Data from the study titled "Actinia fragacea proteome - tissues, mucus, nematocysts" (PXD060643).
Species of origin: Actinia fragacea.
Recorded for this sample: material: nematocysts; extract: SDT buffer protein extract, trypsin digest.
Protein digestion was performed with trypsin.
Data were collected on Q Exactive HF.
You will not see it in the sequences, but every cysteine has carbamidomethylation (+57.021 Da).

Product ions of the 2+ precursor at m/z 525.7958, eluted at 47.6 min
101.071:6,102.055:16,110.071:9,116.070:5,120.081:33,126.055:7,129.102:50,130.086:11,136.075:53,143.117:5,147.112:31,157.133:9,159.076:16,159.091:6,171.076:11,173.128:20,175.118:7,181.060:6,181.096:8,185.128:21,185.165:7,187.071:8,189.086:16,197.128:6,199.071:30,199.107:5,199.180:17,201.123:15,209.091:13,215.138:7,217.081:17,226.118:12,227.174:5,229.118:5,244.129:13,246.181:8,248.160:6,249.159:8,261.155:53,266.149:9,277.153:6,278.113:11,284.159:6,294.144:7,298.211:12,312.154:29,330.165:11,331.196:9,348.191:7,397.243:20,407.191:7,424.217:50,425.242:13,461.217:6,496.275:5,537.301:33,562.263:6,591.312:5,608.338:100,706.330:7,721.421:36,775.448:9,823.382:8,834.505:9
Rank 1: ESLIALYNK, 0.99
Mods: none; Intensity explained: 72%; Bonds covered: 7 of 8; Protein: NADH dehydrogenase [ubiquinone] 1 alpha subcomplex subunit 5-like (LOC116286644, A0A6P8H8H6); Measured neutral mass: 1049.577 Da; Order not fixed by the main ion series: E1-S2
Explained peaks:
  102.055 a(1)
  129.102 y(1)-H2O
  130.086 y(1)-NH3
  136.075 Imm-Y
  147.112 y(1)
  157.133 int(IA-CO)
  173.128 int(SL-CO)
  185.128 int(IA)
  189.086 a(2)
  199.071 b(2)-H2O
  199.180 int(LI-CO)
  201.123 int(SL)
  217.081 b(2)
  227.174 int(LI)
  244.129 y(2)-NH3
  249.159 int(LY-CO)
  261.155 y(2)
  277.153 int(LY)
  278.113 int(YN)
  298.211 int(LIA)
  312.154 b(3)-H2O
  330.165 b(3)
  348.191 int(ALY)
  407.191 y(3)-NH3
  424.217 y(3)
  425.242 b(4)-H2O
  496.275 b(5)-H2O
  537.301 y(4)
  591.312 y(5)-NH3
  608.338 y(5)
  721.421 y(6)
  834.505 y(7)